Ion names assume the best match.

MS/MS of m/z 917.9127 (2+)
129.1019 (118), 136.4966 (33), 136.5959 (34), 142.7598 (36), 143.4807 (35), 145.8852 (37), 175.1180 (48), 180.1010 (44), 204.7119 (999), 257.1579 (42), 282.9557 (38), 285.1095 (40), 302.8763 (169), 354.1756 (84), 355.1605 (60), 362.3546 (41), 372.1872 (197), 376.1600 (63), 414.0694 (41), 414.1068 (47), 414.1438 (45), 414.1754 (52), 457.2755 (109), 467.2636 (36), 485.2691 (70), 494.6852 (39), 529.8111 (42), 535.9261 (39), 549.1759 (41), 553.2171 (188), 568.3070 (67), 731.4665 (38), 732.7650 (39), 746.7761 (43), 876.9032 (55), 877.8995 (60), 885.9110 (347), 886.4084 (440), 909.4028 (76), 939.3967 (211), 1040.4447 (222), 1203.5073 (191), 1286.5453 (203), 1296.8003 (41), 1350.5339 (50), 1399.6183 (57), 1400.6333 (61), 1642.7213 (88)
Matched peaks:
175.1180 → y1
553.2171 → y3
939.3967 → y7
1040.4447 → y8
1203.5073 → y9
1350.5339 → y10
257.1579 → b3
372.1872 → b4
485.2691 → b5
376.1600 → y2-NH3
1286.5453 → y10-CH4SO
1399.6183 → y11-CH4SO
1642.7213 → y14-CH4SO
354.1756 → b4-H2O
355.1605 → b4-NH3
467.2636 → b5-H2O
568.3070 → b6-CH4SO
457.2755 → a5
885.9110 → precursor-CH4SO(2+)
886.4084 → precursor-CH4SO(2+) 13C
1400.6333 → y11-CH4SO 13C
Best candidate: KGADIM[+15.9949]YTGTLDC[+57.0215]W[+31.9898]R
Probability: 90%
Calculated monoisotopic mass: 1833.8026 Da
Share of listed intensity explained: 55%
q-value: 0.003
Species: Mus musculus
Observed mass: 1833.811 Da

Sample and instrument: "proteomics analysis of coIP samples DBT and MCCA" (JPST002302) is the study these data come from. In terms of species, the sample is from Mus musculus. Conditions of this sample: treatment: anti-MCCA antibody pull-down. Enzyme: trypsin. Which instrument and fragmentation? Q Exactive and HCD.